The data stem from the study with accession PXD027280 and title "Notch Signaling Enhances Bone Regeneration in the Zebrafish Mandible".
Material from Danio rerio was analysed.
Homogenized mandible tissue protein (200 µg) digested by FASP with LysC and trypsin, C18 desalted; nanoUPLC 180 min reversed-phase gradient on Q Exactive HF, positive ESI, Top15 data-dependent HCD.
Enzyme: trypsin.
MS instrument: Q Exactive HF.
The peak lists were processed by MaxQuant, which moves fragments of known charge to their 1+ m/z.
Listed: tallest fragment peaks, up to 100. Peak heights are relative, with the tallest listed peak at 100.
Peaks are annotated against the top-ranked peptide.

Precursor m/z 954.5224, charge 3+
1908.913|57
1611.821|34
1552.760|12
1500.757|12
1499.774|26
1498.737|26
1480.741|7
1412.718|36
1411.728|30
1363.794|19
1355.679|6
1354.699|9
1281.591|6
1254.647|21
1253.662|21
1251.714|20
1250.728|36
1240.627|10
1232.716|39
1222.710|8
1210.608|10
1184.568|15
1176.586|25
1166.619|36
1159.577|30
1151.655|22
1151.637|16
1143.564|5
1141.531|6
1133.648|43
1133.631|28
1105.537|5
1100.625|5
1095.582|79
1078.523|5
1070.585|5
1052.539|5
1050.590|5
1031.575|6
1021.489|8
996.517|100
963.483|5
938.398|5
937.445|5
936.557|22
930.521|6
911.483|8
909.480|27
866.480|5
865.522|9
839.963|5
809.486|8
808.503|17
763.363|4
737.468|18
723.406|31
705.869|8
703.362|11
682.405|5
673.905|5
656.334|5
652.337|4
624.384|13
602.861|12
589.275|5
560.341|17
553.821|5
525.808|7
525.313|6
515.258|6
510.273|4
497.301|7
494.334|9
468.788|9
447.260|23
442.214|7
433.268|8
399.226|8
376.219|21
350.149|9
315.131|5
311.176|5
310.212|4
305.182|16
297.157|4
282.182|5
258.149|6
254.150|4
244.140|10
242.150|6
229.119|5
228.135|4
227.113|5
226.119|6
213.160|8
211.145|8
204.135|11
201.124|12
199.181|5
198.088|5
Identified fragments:
int. TV: 201.124
y2: 204.135
int. LV: 213.160
b2-NH3: 227.113
int. LAG: 242.150
b2: 244.140
int. PAL: 282.182
y3: 305.182
int. WY: 350.149
y4: 376.219
b9^2: 433.268
y5: 447.260
b10^2: 468.788
int. PALVL: 494.334
b11^2: 497.301
b5: 525.313
b12^2: 525.808
y6: 560.341
b6: 624.384
b15-NH3^2: 673.905
b15^2: 682.405
y7: 723.406
b7: 737.468
b8: 808.503
b19-NH3^2: 839.963
b9: 865.522
y8: 909.480
b10: 936.557
y9: 996.517
b12: 1050.590
y10: 1095.582
b13-H2O: 1133.648
b13: 1151.655
y11: 1166.619
b14-H2O: 1232.716
b14: 1250.728
y12: 1253.662
y13: 1354.699
b15: 1363.794
y14: 1411.728
y15-H2O: 1480.741
y15: 1498.737
y16: 1611.821
Candidates, best first: {"SRPALVLAGAGGTVLSGTSAVSWYLAATGK": 0.99}
Mods: none; Chemical formula: C128H209N35O39; Cleavages seen: 25 of 29; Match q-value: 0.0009; Organism: Danio rerio; Residues whose order the peaks leave open: S1-R2, P3-L5, G29-K30